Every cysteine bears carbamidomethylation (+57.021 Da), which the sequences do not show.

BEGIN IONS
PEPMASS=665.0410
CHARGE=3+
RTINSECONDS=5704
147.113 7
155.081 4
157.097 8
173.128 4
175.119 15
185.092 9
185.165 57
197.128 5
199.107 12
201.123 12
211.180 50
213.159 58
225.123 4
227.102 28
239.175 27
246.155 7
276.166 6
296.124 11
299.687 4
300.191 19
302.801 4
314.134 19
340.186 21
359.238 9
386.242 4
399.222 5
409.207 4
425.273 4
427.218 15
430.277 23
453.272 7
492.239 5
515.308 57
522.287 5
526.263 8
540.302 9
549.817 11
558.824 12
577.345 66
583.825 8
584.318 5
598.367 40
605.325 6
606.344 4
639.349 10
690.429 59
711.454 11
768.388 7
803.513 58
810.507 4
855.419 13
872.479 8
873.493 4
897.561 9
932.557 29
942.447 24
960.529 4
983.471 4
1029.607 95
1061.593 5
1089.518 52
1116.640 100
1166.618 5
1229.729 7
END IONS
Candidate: (+42.01)-LQNQLQTDLSVIPVINR (prob. 35%); anything else (prob. 65%)
Observed mass: 1992.101 Da
Ions assigned: {"y1": 175.119, "y5++": 299.687, "b4": 526.263, "y5": 598.367, "b5": 639.349, "y6": 711.454, "y7": 810.507, "y8": 897.561, "b8": 983.471}

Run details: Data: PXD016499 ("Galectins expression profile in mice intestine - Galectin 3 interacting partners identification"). This sample is of Mus musculus origin. Experimental condition: strain: C57BL/6; material: jejunum enterocytes. Digested with trypsin. Which fragmentation method? HCD.